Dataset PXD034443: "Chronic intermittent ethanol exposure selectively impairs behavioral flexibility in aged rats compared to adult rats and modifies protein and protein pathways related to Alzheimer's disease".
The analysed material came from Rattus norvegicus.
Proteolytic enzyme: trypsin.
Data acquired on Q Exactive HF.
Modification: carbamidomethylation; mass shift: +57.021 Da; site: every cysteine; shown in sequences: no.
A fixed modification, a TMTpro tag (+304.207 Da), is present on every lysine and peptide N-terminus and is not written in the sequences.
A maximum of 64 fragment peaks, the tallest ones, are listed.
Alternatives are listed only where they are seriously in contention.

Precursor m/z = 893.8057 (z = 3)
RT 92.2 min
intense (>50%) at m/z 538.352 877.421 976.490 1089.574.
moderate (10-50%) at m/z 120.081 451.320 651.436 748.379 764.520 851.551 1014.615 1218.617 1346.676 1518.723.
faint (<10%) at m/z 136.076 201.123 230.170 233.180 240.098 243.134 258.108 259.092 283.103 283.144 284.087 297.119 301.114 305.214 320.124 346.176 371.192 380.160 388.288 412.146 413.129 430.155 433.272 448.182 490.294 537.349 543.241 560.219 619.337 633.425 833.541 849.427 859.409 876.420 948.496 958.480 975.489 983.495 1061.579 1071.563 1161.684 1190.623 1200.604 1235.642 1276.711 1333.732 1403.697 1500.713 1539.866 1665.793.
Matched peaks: 451.320 is y1+ +K | 538.352 is y2+ +S | 651.436 is y3+ +L | 764.520 is y4+ +L | 851.551 is y5+ +S | 1014.615 is y6+ +Y | 1161.684 is y7+ +F | 1276.711 is y8+ +D | 1333.732 is y9+ +G | 433.272 is b1+ +Q | 490.294 is b2+ +G | 619.337 is b3+ +E | 748.379 is b4+ +E | 877.421 is b5+ +E | 976.490 is b6+ +V | 1089.574 is b7+ +L | 1218.617 is b8+ +E | 1346.676 is b9+ +Q | 1403.697 is b10+ +G | 1518.723 is b11+ +D | 1665.793 is b12+ +F | 633.425 is y3-H2O+ | 833.541 is y5-H2O+ | 859.409 is b5-H2O+ | 958.480 is b6-H2O+ | 1071.563 is b7-H2O+ | 1200.604 is b8-H2O+ | 1500.713 is b11-H2O+ | 849.427 is a5+ | 948.496 is a6+ | 1061.579 is a7+ | 1190.623 is a8+ | 201.123 is int SL | 240.098 is int EQ-H2O | 243.134 is int LE | 258.108 is int EQ | 259.092 is int EE | 301.114 is int QGD | 320.124 is int GDF | 371.192 is int LEQ | 430.155 is int EQGD | 448.182 is int QGDF | 120.081 is F immonium | 136.076 is Y immonium | 305.214 is intact tag
Putative peptide: QGEEEVLEQGDFYSLLSK
Confidence: confident, 99%
Modified residues: only the fixed ones; Theoretical neutral mass: 2678.3936 Da; Precursor error: +0.6 ppm; Explained intensity: 93%; Bonds covered: 17 of 17; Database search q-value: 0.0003; Protein match: Peptidylglycine alpha-amidating monooxygenase (Pam, P14925); Residues: 384-401; Taxon: Rattus norvegicus; Residues the ladder does not order: none